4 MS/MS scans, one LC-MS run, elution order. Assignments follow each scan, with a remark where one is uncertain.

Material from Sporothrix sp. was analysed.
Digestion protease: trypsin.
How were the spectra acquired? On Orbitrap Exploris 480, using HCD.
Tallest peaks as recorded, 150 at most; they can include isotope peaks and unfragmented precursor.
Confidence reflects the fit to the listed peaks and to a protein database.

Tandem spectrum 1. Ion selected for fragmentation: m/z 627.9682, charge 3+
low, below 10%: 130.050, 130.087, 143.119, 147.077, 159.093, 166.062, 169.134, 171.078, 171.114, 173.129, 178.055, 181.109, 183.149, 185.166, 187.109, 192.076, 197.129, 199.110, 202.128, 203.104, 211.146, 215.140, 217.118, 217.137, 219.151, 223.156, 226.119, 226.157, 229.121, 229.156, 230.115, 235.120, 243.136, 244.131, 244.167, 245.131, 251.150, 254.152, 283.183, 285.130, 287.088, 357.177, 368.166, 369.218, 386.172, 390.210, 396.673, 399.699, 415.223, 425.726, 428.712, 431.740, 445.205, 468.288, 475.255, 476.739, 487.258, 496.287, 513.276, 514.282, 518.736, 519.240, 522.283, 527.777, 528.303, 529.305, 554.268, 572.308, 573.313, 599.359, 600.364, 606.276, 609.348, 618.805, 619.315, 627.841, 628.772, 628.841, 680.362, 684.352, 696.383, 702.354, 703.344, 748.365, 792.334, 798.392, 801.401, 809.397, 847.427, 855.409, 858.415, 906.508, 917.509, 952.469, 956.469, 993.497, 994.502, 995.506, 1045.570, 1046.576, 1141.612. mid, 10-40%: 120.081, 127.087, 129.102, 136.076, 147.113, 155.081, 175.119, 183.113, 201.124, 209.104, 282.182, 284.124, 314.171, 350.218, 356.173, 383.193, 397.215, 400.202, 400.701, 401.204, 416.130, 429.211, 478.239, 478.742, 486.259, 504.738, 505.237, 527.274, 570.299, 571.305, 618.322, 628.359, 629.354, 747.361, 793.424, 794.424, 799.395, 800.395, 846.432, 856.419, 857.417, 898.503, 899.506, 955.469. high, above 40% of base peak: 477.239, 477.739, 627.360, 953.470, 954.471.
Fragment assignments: -
Rank 1: none found

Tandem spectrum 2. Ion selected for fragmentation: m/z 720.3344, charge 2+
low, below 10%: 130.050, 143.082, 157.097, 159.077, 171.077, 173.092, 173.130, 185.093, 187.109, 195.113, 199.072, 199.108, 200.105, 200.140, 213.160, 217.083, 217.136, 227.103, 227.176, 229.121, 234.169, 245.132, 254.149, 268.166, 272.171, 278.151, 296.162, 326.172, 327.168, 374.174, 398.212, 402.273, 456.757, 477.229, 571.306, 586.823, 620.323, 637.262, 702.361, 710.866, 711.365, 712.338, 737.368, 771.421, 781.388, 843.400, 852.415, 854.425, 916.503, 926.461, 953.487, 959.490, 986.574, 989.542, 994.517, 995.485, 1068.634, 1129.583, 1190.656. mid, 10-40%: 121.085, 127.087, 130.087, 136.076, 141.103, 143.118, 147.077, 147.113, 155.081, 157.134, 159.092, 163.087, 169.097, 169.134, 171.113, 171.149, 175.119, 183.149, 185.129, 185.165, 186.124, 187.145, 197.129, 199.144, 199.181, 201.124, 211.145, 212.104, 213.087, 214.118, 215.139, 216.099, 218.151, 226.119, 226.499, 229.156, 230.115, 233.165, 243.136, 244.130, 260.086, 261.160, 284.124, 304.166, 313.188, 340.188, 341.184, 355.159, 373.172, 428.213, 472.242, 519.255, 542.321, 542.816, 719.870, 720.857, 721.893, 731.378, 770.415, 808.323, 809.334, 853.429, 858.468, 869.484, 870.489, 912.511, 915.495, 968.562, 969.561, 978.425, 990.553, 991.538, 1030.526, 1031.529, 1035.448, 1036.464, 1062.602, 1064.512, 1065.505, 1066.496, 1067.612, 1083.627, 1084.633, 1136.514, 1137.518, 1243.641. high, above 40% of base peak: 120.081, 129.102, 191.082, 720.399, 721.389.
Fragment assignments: imm F (120.081); imm F M+1 (121.085); y(1)-H2O (129.102); y(1)-NH3 (130.087); y(1) (147.113); a(1) (163.087); b(1) (191.082); y(2)-H2O (200.140); y(2)-NH3 (201.124); y(2) (218.151); b(2) (304.166); y(5) (477.229); b(5) (519.255); y(6) (637.262); y(8) (808.323); y(10) (978.425); y(11) (1035.448); y(12) (1136.514); y(12) M+1 (1137.518)
Rank 1: [+43.0058]-FLTGGIGNC[+57.0215]GSDAK - good, 90%

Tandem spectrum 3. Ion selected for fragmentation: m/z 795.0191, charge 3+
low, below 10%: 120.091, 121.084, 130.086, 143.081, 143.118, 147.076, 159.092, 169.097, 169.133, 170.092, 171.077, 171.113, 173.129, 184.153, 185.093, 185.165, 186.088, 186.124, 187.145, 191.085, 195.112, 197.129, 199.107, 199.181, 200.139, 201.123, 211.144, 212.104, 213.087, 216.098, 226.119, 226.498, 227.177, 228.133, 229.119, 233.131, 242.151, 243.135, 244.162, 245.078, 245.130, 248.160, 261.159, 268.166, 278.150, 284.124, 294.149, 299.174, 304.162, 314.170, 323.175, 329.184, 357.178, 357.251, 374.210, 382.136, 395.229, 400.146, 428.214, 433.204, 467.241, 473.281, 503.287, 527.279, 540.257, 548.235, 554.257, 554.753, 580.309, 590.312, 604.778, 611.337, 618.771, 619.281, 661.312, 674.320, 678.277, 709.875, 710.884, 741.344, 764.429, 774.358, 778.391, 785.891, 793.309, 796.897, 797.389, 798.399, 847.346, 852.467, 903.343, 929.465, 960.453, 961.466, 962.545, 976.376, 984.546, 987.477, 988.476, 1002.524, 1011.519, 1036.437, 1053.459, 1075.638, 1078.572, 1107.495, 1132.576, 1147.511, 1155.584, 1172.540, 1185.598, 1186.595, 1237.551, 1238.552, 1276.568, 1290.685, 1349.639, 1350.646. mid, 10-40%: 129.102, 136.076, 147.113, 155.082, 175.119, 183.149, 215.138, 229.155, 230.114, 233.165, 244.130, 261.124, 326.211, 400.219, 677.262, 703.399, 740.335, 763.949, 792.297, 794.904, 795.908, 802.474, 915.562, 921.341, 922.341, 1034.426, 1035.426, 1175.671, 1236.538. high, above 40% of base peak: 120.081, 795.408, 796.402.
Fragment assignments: imm Y (136.076); y(1) (175.119); y(2) (304.162); b(6)²⁺ (314.170); y(3) (433.204); y(4) (548.235); b(10)²⁺ (554.257); b(11)²⁺ (618.771); y(5) (677.262); y(6) (792.297); y(7)-H2O (903.343); y(7) (921.341); y(7) M+1 (922.341); y(8) (1034.426); y(8) M+1 (1035.426); y(8) M+2 (1036.437); b(10) (1107.495); y(9) (1147.511); b(11) (1236.538); b(11) M+1 (1237.551); b(11) M+2 (1238.552); y(10) (1276.568); b(12) (1349.639); b(12) M+1 (1350.646)
Rank 1: IYGGHVGEYMELLEDEDEER - firm, 98%

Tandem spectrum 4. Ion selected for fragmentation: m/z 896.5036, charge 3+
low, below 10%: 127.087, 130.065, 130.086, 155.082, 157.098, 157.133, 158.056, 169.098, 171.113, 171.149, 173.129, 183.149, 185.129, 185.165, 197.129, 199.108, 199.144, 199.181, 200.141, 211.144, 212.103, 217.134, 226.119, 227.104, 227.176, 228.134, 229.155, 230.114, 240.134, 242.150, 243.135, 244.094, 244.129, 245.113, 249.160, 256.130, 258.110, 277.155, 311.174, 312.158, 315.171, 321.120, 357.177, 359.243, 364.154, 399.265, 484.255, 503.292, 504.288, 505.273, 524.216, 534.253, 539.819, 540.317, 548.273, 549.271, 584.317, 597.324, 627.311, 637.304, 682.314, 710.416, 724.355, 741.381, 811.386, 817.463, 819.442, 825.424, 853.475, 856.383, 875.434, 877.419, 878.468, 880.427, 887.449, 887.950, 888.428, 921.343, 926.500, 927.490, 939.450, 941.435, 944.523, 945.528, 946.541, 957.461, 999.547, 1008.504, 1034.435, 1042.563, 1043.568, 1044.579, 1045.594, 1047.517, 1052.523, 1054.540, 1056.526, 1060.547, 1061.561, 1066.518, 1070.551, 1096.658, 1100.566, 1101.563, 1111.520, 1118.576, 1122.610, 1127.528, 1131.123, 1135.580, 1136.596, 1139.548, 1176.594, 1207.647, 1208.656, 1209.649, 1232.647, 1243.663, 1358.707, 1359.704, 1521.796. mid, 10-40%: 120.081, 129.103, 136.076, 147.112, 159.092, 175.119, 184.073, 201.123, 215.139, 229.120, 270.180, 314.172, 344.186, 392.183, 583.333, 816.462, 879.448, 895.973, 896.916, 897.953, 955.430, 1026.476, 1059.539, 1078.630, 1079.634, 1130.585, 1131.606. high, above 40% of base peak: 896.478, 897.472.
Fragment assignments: y(1)-H2O (129.103); y(1)-NH3 (130.086); y(1) (147.112); a(2) (171.149); b(2) (199.144); b(3) (314.172); y(4) (484.255); y(10)²⁺ (539.819); y(10)²⁺ M+1 (540.317); y(5) (597.324); y(6) (710.416); b(10) (1054.540); y(10) (1078.630); y(10) M+1 (1079.634); y(21)-NH3²⁺ (1122.610); y(21)²⁺ (1131.123)
Rank 1: VVDIPNSN[+0.9840]TILTDLLPASILLAEHK - speculative, 25%; else VVDIPN[+0.9840]SNTILTDLLPASILLAEHK - speculative, 20%